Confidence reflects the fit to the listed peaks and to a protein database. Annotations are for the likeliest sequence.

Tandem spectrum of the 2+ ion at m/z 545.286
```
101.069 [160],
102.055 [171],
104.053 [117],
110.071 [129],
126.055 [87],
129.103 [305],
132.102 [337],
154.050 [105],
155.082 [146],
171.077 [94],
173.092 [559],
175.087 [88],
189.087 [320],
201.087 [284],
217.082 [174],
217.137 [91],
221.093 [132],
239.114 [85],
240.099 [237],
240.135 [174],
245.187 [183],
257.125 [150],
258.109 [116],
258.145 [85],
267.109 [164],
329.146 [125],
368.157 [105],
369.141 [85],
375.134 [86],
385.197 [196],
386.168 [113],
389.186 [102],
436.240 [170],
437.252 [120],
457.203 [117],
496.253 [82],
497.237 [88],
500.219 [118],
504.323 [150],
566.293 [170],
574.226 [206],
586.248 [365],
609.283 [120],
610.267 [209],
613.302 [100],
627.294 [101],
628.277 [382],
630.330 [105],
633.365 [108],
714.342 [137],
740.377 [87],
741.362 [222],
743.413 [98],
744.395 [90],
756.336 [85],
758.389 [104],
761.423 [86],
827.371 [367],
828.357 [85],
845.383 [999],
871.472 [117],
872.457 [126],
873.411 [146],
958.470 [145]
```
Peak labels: 132.102 y1 +I, 245.187 y2 +L, 504.323 y4 +KM, 633.365 y5 +E, 761.423 y6 +Q, 201.087 b2 +AE, 329.146 b3 +Q, 457.203 b4 +Q, 586.248 b5 +E, 714.342 b6 +K, 845.383 b7 +M, 958.470 b8 +L, 743.413 y6-H2O, 744.395 y6-NH3, 871.472 y7-H2O, 872.457 y7-NH3, 436.240 y7-H2O 2+, 827.371 b7-H2O, 828.357 b7-NH3, 173.092 a2, 240.099 int. EQ-H2O, 240.135 int. EK-H2O, 257.125 int. QQ, 258.109 int. EQ, 258.145 int. EK, 368.157 int. EQQ-H2O, 386.168 int. EQQ, 389.186 int. EKM, 102.055 imm. E, 104.053 imm. M
Plausible peptides:
1) AEQQEKMLI (confidence 99%)
PTMs: none
Source protein: cGMP-specific 3',5'-cyclic phosphodiesterase (PDE5A, O76074)
Protein positions: 857-865
Measured neutral mass: 1088.557 Da
Residues the ladder does not order: A1-E2

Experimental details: Organism(s): Homo sapiens. A protease was not used on the sample before the peptides were measured. Acquisition instrument: Orbitrap Fusion.